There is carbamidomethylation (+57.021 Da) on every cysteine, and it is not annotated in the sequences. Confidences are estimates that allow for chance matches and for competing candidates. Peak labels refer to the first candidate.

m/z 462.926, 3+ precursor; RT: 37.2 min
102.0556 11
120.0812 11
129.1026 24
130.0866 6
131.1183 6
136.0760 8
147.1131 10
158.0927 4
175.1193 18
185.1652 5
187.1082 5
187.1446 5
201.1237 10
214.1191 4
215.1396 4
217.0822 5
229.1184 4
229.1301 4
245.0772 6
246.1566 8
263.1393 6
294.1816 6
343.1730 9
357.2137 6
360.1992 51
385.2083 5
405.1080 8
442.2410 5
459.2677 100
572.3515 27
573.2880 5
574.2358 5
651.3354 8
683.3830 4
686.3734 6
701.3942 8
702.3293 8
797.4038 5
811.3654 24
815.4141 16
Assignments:
y1 +R: 175.12
y2 +A: 246.16
y3 +N: 360.20
y4 +V: 459.27
y5 +I: 572.35
y6 +E: 701.39
y10^2+: 573.29
b3 +IKD: 357.21
b6 +LTD: 686.37
b7 +E: 815.41
y1-17: 158.09
y2-17: 229.13
y3-17: 343.17
y4-17: 442.24
y6-18: 683.38
b7-18: 797.40
int. LT-28: 187.14
int. DL-28: 201.12
int. VN: 214.12
int. LT: 215.14
int. TD: 217.08
int. DL: 229.12
int. DE: 245.08
imm. E: 102.06
Plausible peptides: {"IKDLTDEIVNAR": "95%"}
Molecular formula: C59H103N17O21
Calculated mass: 1385.7514 Da
Backbone bonds with an ion: 8 of 11
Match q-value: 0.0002
Residues whose order the peaks leave open: I1-K2, L4-D6

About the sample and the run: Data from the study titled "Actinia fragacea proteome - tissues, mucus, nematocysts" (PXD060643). Sample from Actinia fragacea. Digestion of the proteins employed trypsin. Run on Q Exactive HF, fragmented with HCD.